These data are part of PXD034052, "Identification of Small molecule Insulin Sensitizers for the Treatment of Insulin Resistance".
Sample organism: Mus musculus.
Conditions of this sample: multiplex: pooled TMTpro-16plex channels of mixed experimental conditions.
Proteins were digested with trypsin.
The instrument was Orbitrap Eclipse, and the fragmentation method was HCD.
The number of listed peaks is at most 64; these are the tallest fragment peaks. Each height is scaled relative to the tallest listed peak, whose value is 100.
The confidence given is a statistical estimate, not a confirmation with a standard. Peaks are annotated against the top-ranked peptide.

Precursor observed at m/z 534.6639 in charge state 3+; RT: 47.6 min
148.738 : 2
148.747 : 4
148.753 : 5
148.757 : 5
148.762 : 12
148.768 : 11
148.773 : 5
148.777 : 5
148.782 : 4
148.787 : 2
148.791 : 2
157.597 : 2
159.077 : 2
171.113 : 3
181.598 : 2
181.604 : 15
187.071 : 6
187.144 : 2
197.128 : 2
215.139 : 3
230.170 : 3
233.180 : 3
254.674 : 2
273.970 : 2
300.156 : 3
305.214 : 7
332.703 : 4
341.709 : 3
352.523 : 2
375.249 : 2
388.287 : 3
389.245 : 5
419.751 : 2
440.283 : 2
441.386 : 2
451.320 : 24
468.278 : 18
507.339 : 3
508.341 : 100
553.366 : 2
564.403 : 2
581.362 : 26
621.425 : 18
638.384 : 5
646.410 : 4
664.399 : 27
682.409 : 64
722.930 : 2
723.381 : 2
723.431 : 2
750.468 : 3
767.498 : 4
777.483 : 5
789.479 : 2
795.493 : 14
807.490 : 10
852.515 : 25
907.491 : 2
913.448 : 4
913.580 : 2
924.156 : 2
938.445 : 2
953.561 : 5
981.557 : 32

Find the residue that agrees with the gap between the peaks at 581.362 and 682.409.
A difference of 101.047 is observed; it matches threonine (T), residue mass 101.048.

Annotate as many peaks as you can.
451.32: y1 +K[+304.2071]
508.34: y2 +G
254.67: y2²⁺
621.43: y3 +L
750.47: y4 +E
807.49: y5 +G
468.28: b1 +[+304.2071]-Y
581.36: b2 +I
682.41: b3 +T
795.49: b4 +I
852.52: b5 +G
981.56: b6 +E
789.48: y5-H2O
664.40: b3-H2O
777.48: b4-H2O
440.28: a1
553.37: a2
767.50: a4
953.56: a6
159.08: int GE-CO
171.11: int IG
187.07: int GE
187.14: int IT-CO
197.13: int IT-H2O
215.14: int IT
300.16: int IGE
305.21: cleaved tag

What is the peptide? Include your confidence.
[+304.2071]-YITIGELGK[+304.2071]
Conf.: firm
Alternative assignments: none found